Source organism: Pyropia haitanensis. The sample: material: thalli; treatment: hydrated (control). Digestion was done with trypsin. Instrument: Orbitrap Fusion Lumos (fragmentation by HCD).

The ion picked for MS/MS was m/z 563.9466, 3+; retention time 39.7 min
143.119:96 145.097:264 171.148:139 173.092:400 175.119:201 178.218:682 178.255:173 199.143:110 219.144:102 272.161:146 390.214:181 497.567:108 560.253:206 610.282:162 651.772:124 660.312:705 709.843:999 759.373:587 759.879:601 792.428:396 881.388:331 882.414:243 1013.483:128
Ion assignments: 175.119: y1, 390.214: y3, 560.253: y9(2+), 660.312: y11(2+), 709.843: y12(2+), 759.373: y13(2+), 173.092: b2, 272.161: b3, 145.097: a2, 759.879: y13(2+) M+1
Proposed peptide: TAVVTVPAYFNDSQR, carrying a sodium ion in place of a proton (+21.982 Da) at an undetermined site (low)
Observed mass: 1688.818 Da